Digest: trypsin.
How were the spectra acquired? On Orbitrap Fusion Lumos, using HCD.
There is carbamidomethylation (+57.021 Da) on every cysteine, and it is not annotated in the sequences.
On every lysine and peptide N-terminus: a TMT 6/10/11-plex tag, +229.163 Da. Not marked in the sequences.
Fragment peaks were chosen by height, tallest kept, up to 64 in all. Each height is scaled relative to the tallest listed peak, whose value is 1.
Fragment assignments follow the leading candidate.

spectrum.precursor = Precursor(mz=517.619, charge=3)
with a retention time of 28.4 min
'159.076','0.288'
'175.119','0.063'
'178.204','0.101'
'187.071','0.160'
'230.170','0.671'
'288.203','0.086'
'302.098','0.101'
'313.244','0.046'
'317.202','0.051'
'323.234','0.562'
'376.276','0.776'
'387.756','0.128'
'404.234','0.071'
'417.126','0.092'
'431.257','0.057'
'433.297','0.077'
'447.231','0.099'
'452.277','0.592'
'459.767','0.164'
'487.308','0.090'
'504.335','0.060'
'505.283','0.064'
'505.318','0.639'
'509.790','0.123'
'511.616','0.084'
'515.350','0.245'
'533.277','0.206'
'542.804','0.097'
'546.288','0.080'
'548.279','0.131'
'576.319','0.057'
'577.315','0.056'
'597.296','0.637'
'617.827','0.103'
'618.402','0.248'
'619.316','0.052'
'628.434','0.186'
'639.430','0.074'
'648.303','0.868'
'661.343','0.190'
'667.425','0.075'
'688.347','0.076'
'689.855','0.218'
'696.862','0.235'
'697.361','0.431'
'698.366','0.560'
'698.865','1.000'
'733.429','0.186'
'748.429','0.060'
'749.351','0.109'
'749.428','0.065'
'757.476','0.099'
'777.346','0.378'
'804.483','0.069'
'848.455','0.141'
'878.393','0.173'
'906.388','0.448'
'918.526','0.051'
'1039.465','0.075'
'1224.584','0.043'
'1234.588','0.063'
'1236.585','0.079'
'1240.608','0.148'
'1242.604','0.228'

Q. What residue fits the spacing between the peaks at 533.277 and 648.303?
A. A gap of 115.026 fits aspartate (D), residue mass 115.027.

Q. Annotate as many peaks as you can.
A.
230.170 cleaved tag
317.202 b1
323.234 y3^2
376.276 y1
387.756 y4^2
404.234 b2
452.277 y5^2
505.283 a3
509.790 y6^2
511.616 prec-18^3
515.350 y2-17
533.277 b3
617.827 y8^2
628.434 y3-17
648.303 b4
749.351 a5
757.476 y4-17
777.346 b5
878.393 a6
906.388 b6

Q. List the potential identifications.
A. SSEDEELRK, 0.99